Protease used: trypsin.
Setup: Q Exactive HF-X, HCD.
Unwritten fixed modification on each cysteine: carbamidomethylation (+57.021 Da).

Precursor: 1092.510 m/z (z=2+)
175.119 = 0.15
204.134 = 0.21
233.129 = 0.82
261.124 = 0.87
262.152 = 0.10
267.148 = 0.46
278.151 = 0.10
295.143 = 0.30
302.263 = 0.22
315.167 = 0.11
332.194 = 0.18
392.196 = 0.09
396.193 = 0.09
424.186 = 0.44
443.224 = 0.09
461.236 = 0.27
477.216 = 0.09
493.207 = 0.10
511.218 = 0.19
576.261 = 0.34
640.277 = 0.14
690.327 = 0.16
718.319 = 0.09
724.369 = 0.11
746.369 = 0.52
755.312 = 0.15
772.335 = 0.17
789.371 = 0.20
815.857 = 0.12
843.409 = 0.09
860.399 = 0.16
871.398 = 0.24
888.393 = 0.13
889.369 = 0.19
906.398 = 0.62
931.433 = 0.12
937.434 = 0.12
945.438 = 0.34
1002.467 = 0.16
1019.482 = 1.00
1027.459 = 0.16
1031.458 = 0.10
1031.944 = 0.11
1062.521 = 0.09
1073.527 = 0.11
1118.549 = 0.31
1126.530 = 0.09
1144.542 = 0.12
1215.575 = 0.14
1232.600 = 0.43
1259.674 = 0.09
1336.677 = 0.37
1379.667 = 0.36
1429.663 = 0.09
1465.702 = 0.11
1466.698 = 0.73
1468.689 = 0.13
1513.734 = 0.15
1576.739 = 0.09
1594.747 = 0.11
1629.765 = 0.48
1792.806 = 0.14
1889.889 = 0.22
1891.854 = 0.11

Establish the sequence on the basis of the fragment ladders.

The neutral mass is 2183.005 Da for the 2+ precursor at m/z 1092.510.

y fragments, read from the C-terminus, starting with one water and one proton (19.018):
y2 204.134: +185.116 = a gap (could be G + K, in either order)
y3 332.194: +128.060 = Q
y4 461.236: +129.042 = E
y5 576.261: +115.025 = D
y7 746.369: +170.108 = a gap (could be A + V, or G + L/I, in either order)
y8 906.398: +160.029 = C(+57.02)
y9 1019.482: +113.084 = L/I
y10 1118.549: +99.067 = V
y11 1232.600: +114.051 = N
y12 1379.667: +147.067 = F
y13 1466.698: +87.031 = S
y14 1629.765: +163.067 = Y
y16 1889.889: +260.124 = a gap (could be L/I + M(+15.99), or P + Y, in either order)
The whole peptide (MH+) lies 294.12 above the last y ion, matching a gap (could be F + F, or F + M(+15.99), or M + Y, in either order)

Here is the b series, read from the N-terminus and starting from a proton (1.007):
b2 295.143: +294.136 = perhaps F + F
b3 392.196: +97.053 = P
b5 718.319: +326.123 = perhaps Y + Y

Given the precursor mass, the b ion at 392.196 and the y ion at 1629.765 break bonds that are 163.06 apart: Y

From these steps alone: [294.136]PYYSFNVLC[170.108]DEQ[185.116]. I and L are not distinguished.

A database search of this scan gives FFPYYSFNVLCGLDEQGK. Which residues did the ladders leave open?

FF weighs 294.137, for the gap of 294.136.
GL weighs 170.106, for the gap of 170.108.
GK weighs 185.116, for the gap of 185.116.
The peptide's calculated mass is 2183.003 Da.

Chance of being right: 0.99
Fragment assignments: 204.134 (y2), 233.129 (PY-CO internal), 261.124 (PY internal), 267.148 (a2), 295.143 (b2), 315.167 (y3-NH3), 332.194 (y3), 392.196 (b3), 424.186 (PYY internal), 443.224 (y4-H2O), 461.236 (y4), 511.218 (PYYS internal), 576.261 (y5), 690.327 (y12++), 718.319 (b5), 746.369 (y7), 888.393 (y8-H2O), 889.369 (y8-NH3), 906.398 (y8), 945.438 (y16++), 1002.467 (y9-NH3), 1019.482 (y9), 1118.549 (y10), 1215.575 (y11-NH3), 1232.600 (y11), 1379.667 (y12), 1466.698 (y13), 1629.765 (y14), 1792.806 (y15), 1889.889 (y16)